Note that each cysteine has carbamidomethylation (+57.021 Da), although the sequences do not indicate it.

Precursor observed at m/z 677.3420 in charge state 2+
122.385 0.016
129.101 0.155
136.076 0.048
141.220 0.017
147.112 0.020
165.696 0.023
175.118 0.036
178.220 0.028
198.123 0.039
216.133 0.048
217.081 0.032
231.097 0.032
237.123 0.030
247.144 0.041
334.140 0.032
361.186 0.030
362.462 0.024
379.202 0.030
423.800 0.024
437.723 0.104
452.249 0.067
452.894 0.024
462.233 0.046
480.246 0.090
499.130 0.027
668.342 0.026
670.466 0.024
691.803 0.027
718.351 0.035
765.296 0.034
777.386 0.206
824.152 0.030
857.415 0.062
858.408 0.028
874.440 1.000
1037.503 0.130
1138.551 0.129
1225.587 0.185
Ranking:
* KSTYPPSGPTYR (prob. 0.99)
Chemical formula: C61H92N16O19; Matched intensity: 74%; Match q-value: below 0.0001; Source protein: Acid ceramidase (ASAH1, Q13510); Species: Homo sapiens; Precursor neutral mass: 1352.669 Da
Ion assignments: y1 175.118, y7 777.386, y8 874.440, y8^2 437.723, y9 1037.503, y10 1138.551, y11 1225.587, b2 216.133, b4 480.246, y8-NH3 857.415, b2-H2O 198.123, b4-H2O 462.233, a4 452.249, prec-H2O^2 668.342, imm. Y 136.076

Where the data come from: organism=Homo sapiens. Recorded for this sample: material: retinal pigment epithelium, organelle-enriched fraction; clinical group: early AMD (Minnesota Grading System stage 2). Digestion protease: trypsin. Instrument used: Orbitrap Fusion Lumos.